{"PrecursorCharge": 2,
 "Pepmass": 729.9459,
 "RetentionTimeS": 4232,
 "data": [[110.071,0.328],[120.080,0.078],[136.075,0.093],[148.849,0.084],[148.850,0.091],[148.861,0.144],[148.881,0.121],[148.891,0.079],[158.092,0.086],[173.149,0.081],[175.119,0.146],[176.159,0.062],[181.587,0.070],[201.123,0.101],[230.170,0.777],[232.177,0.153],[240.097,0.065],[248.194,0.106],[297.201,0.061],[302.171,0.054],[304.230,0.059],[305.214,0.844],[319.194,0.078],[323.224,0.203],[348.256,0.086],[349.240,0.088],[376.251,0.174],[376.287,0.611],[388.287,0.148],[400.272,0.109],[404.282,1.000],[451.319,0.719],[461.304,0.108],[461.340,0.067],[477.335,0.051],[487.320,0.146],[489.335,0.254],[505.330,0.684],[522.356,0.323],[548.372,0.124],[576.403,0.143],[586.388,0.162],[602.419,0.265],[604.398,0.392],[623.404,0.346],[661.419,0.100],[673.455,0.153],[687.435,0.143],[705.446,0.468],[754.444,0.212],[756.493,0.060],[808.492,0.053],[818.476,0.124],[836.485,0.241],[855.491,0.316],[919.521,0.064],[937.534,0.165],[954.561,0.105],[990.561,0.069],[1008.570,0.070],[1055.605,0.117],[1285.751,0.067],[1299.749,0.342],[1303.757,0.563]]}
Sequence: [TMTpro]-VTVTMTAK[TMTpro], probability 99%
Mods: a TMTpro tag on the N-terminus and a TMTpro tag on K8
Calculated monoisotopic mass: 1457.8773 Da
Mass error: -0.0 ppm
Bonds covered: 7 of 7
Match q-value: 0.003
Observed mass: 1457.877 Da
Identified fragments: int TV (201.123), int TVT (302.171), whole tag (305.214), a1 (376.287), b1 (404.282), y1 (451.319), a2 (477.335), b2-H2O (487.320), b2 (505.330), y2 (522.356), a3 (576.403), b3-H2O (586.388), b3 (604.398), y3 (623.404), b4-H2O (687.435), b4 (705.446), y4 (754.444), a5 (808.492), b5-H2O (818.476), b5 (836.485), y5 (855.491), b6-H2O (919.521), b6 (937.534), y6 (954.561), b7-H2O (990.561), b7 (1008.570), y7 (1055.605)

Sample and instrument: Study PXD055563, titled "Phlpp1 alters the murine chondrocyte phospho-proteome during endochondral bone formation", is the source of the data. Species of origin: Mus musculus. Digest: trypsin. Data acquired on Orbitrap Fusion Lumos.